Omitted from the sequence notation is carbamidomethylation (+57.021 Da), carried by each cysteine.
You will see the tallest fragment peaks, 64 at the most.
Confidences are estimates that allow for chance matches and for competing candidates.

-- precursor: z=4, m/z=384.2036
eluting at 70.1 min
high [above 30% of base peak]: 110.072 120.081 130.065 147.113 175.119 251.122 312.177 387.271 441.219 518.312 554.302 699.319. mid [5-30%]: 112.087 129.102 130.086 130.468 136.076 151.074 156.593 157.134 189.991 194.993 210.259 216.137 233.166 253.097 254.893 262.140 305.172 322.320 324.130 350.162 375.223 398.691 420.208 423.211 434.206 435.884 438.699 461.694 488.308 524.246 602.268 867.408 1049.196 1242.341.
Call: PSRDWGPALLEHR
Estimated probability: 0.99
Alternative assignments: -
Elemental formula: C68H104N22O19; Monoisotopic mass: 1532.7848 Da; Error: +0.3 ppm; Explained intensity: 36%; Backbone bonds with an ion: 7 of 12; Measured neutral mass: 1532.785 Da; Residues the ladder does not order: P1-G6
Annotation:
m/z 175.119: y1
m/z 312.177: y2
m/z 156.593: y2^2
m/z 441.219: y3
m/z 554.302: y4
m/z 699.319: b6
m/z 350.162: b6^2
m/z 398.691: b7^2
m/z 867.408: b8
m/z 434.206: b8^2
m/z 423.211: y3-H2O
m/z 110.072: imm. H
m/z 112.087: imm. R-NH3

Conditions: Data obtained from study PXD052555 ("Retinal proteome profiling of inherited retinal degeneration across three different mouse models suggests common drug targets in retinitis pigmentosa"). Organism(s): Mus musculus. Sample details: material: retina; genotype: Pde6b rd10 homozygous; health: retinitis pigmentosa model; time: postnatal day 38; setting: dark rearing to postnatal day 28, then cyclic light rearing for 9 days; sex: female. The digesting enzyme was trypsin. Spectra were acquired by HCD fragmentation; the instrument was Q Exactive.